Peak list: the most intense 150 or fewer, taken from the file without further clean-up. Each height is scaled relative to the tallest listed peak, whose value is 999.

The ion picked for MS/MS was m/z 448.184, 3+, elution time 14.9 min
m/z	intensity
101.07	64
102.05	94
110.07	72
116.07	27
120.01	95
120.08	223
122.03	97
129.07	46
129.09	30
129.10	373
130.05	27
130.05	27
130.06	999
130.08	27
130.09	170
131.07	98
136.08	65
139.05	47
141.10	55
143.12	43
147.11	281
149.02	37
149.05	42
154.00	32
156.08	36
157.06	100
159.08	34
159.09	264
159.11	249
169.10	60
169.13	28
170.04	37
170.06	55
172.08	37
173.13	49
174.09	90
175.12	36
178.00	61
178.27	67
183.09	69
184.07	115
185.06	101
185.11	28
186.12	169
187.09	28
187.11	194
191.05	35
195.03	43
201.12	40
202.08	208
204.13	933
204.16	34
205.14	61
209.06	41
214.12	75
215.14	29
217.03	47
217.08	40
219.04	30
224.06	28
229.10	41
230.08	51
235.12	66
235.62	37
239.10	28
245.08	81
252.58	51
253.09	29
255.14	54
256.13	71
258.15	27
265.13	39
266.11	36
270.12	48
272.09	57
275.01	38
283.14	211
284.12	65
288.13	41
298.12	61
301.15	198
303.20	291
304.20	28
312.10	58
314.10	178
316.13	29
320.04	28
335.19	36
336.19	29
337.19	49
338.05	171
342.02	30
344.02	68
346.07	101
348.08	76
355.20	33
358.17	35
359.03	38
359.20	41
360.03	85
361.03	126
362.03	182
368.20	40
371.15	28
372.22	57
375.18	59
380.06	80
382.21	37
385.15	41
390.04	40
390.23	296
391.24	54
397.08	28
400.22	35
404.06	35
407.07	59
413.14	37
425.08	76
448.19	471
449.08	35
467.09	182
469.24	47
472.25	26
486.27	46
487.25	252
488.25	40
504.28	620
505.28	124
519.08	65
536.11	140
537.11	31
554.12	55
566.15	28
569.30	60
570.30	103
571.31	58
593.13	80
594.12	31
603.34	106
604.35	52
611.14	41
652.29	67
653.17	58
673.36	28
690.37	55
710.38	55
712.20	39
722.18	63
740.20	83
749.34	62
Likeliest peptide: C(+119.00)DEWSVNSVGK
Probability: 85%
Modifications: cysteinylation on C1 | Monoisotopic mass: 1341.5329 Da | Intensity explained: 44% | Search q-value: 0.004 | Taxon: Homo sapiens | Observed mass: 1341.530 Da | Order not fixed by the main ion series: C1-D2
Marked peaks:
102.05  E immonium
129.10  y1-H2O
130.09  y1-NH3
147.11  y1
159.09  W immonium
186.12  y2-H2O
187.11  y2-NH3
195.03  a1
204.13  y2
205.14  y2 iso1
283.14  int. SVN-H2O
301.15  int. SVN
303.20  y3
304.20  y3 iso1
320.04  b2-H2O
338.05  b2
358.17  int. NSVG
372.22  y4-H2O
390.23  y4
391.24  y4 iso1
400.22  int. VNSV
448.19  parent^3
467.09  b3
486.27  y5-H2O
487.25  y5-NH3
488.25  y5-NH3 iso1
504.28  y5
505.28  y5 iso1
603.34  y6
604.35  y6 iso1
653.17  b4
673.36  y7-NH3
690.37  y7
722.18  b5-H2O
740.20  b5

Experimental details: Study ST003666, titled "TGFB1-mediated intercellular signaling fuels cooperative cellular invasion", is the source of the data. The specimen is from Homo sapiens. Sample details: material: conditioned medium; strain: follower subpopulation. The digest was prepared with trypsin. Peptides were fragmented with HCD and the spectra were recorded on Thermo Orbitrap Fusion Lumos Tribrid.